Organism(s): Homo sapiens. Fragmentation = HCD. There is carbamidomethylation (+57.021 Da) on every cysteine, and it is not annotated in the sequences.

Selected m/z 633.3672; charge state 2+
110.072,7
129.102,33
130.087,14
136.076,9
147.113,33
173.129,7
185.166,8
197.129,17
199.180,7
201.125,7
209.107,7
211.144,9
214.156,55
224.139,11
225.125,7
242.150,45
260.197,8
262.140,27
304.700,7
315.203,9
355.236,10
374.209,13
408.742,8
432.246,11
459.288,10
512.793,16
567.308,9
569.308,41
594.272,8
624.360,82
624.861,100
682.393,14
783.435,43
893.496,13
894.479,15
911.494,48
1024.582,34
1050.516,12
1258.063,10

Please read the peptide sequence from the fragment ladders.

The precursor m/z of 633.3672 at charge 2+ translates to a neutral mass of 1264.720 Da.

Start at 19.018 (water plus a proton) and follow the y series from the C-terminus:
y1 147.113: +128.095 = K
y2 262.140: +115.027 = D
y4 432.246: +170.106 = a gap consistent with A + V, or G + L/I
y5 569.308: +137.062 = H
y6 682.393: +113.085 = L/I
y7 783.435: +101.042 = T
y8 911.494: +128.059 = Q
y9 1024.582: +113.088 = L/I
Taking the last y ion from MH+ leaves 241.15 = a gap consistent with L/I + Q

b ladder, starting at 1.007 for a proton, read from the N-terminus:
b2 242.150: +241.143 = a gap consistent with L/I + Q
b3 355.236: +113.086 = L/I

From these steps alone: (241.143 Da)LQTLH(170.106 Da)DK. Any L could be I.

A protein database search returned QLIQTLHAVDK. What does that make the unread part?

QL weighs 241.143, for the gap of 241.143.
AV weighs 170.106, for the gap of 170.106.
Calculated mass 1264.714 Da; observed 1264.720 Da.

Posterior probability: 99%
Ions assigned: [(110.072, "Imm-H"), (129.102, "y1-18"), (130.087, "y1-17"), (147.113, "y1"), (214.156, "a2"), (224.139, "b2-18"), (225.125, "b2-17"), (242.150, "b2"), (262.140, "y2"), (355.236, "b3"), (408.742, "b7-18(2+)"), (432.246, "y4"), (512.793, "y9(2+)"), (567.308, "b5-17"), (569.308, "y5"), (624.360, "parent-18(2+)"), (624.861, "parent-17(2+)"), (682.393, "y6"), (783.435, "y7"), (893.496, "y8-18"), (894.479, "y8-17"), (911.494, "y8"), (1024.582, "y9")]